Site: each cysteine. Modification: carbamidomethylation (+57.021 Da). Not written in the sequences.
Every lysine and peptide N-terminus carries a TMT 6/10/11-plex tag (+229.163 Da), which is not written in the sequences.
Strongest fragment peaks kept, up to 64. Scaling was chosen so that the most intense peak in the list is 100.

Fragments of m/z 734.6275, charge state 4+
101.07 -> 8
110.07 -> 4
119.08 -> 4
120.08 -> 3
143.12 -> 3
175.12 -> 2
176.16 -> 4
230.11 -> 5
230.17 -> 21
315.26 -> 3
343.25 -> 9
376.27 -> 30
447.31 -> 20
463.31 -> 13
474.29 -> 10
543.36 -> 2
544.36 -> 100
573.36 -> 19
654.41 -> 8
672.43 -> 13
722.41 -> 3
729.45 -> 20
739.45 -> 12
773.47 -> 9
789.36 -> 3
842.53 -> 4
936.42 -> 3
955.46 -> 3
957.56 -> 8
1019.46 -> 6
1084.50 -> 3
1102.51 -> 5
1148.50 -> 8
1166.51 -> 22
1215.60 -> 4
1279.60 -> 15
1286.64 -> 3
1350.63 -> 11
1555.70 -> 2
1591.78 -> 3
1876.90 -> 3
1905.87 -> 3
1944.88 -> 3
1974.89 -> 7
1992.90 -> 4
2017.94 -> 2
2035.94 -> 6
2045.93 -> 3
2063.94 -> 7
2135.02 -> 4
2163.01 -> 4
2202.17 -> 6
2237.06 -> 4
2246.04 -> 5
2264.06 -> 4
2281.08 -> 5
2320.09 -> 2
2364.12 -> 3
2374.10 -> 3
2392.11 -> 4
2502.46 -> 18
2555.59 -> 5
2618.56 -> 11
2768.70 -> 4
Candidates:
1. LMVVGIDNSADTATYSSAVTQPAK with a potassium ion in place of a proton (+37.956 Da) (unlocalised)	90%
Precursor neutral mass: 2934.481 Da
Assignments: 376.27 y1, 447.31 y2, 544.36 y3, 773.47 y5, 343.25 b1, 474.29 b2, 573.36 b3, 672.43 b4, 729.45 b5, 842.53 b6, 957.56 b7, 1905.87 b16, 1992.90 b17, 2063.94 b18, 2163.01 b19, 2264.06 b20, 2392.11 b21, 654.41 y4-H2O, 1974.89 b17-H2O, 2045.93 b18-H2O, 2246.04 b20-H2O, 2374.10 b21-H2O, 315.26 a1, 2035.94 a18, 2135.02 a19, 2364.12 a21, 230.11 int(TQ), 101.07 immonium Q, 230.17 cleaved tag

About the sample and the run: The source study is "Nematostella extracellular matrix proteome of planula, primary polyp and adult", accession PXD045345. The material is from Nematostella vectensis. Recorded for this sample: material: decellularized mesoglea (extracellular matrix). Protein cleavage by trypsin. Spectra from Q Exactive.